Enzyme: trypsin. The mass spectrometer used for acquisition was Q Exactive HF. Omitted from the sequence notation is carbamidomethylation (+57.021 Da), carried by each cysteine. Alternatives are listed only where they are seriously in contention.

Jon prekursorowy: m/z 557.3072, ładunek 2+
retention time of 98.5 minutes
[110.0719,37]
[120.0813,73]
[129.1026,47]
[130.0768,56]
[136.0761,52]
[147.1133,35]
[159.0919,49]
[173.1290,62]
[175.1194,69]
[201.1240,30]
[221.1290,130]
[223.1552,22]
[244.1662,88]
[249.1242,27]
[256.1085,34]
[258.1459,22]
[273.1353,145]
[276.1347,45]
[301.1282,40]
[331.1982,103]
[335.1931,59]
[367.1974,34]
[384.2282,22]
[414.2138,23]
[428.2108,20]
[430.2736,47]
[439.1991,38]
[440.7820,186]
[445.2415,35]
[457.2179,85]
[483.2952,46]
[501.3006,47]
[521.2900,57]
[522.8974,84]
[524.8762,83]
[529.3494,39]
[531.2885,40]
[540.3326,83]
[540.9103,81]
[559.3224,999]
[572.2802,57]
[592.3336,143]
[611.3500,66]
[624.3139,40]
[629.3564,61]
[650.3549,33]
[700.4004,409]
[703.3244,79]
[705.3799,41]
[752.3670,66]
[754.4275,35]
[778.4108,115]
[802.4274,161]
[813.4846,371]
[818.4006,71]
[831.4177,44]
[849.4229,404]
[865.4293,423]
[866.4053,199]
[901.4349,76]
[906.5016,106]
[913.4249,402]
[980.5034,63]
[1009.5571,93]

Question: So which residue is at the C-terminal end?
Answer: Lysine, symbol K.

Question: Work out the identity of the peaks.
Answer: y1-H2O at 129.10; y1 at 147.11; immonium W at 159.09; y2 at 244.17; internal AVS at 258.15; a2 at 273.14; b2 at 301.13; y3 at 331.20; internal LAQA at 384.23; b3 at 414.21; y5-H2O at 483.30; y5 at 501.30; y6-H2O at 611.35; y7 at 700.40; y8 at 813.48

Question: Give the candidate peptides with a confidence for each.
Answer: NWLAQAVSPK
Estimated confidence: confident

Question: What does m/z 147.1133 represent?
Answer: At m/z 147.1133: y1, corresponding to the last residue (K), charge 1+.